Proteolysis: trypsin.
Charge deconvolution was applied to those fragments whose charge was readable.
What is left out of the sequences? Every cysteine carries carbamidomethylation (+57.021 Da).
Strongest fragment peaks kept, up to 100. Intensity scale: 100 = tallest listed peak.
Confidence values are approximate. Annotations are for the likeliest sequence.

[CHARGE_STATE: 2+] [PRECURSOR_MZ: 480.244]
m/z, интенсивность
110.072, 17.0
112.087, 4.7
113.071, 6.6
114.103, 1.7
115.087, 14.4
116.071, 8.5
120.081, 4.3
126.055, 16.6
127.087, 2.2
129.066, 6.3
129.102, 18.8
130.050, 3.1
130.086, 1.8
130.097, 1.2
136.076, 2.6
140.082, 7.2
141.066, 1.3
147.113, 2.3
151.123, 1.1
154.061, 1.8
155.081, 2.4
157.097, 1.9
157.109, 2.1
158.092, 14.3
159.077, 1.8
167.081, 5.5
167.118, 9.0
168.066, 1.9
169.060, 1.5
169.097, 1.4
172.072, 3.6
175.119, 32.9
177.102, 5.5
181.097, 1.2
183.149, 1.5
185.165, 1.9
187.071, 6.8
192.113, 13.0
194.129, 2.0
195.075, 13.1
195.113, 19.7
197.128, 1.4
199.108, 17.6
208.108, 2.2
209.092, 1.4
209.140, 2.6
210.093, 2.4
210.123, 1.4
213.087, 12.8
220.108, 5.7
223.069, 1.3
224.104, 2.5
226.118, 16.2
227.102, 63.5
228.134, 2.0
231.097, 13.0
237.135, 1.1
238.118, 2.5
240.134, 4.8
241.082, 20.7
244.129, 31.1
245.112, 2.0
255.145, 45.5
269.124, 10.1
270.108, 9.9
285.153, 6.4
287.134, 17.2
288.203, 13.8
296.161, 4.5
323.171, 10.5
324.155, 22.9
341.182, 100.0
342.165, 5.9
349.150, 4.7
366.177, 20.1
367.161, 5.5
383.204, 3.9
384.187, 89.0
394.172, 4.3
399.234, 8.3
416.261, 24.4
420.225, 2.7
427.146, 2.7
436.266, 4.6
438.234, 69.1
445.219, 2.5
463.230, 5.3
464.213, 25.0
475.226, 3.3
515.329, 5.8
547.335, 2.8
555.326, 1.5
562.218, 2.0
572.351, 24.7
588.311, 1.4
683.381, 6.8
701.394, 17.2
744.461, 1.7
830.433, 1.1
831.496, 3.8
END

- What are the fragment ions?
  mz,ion
175.119,y1
288.203,y2
416.261,y3
515.329,y4
572.351,y5
701.394,y6
830.433,y7
157.109,y1-H2O
158.092,y1-NH3
399.234,y3-NH3
555.326,y5-NH3
683.381,y6-H2O
241.082,b2-H2O
427.146,b4-H2O
231.097,a2
112.087,R-NH3 immonium

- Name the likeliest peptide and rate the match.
  EEEGVQLR
Probability correct: 99%

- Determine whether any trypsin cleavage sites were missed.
  Count: 0.

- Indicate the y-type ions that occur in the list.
  y1, y2, y3, y4, y5, y6 and y7.

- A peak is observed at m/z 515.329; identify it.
  At m/z 515.329: y4, corresponding to the last 4 residues (VQLR), charge 1+.